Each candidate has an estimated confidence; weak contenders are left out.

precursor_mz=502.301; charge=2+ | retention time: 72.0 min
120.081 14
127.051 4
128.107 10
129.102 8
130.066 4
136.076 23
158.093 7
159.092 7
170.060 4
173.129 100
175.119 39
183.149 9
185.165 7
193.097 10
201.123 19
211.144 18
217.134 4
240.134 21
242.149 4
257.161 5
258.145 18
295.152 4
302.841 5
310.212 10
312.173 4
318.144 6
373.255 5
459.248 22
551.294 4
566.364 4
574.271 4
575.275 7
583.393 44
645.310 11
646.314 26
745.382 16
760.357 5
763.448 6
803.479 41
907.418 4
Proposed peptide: SIGYPLVVR [confident]
Share of listed intensity explained: 65%
Bond coverage: 5 of 8
Source protein: Carbamoyl phosphate synthase large chain (carB, B4F2U1)
Species: Proteus mirabilis
Fragment annotation:
136.076,imm(Y)
158.093,y1-NH3
173.129,a2
175.119,y1
183.149,int PL-CO
201.123,b2
211.144,int PL
240.134,b3-H2O
257.161,y2-NH3
258.145,b3
310.212,int PLV
318.144,int GYP
373.255,y3
566.364,y5-NH3
583.393,y5
803.479,y7

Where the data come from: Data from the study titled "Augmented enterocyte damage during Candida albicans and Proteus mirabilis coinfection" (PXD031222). Species in the dataset: Candida albicans and Proteus mirabilis HI4320. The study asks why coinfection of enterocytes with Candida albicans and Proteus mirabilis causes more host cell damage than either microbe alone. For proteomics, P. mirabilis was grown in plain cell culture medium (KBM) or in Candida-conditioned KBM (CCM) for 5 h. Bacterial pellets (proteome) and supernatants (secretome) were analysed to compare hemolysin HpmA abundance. Recorded for this sample: strain: HI4320; medium: KBM cell culture medium; treatment: none (unconditioned medium); time: 5 h. The proteins underwent trypsin digestion. Instrument | Q Exactive HF.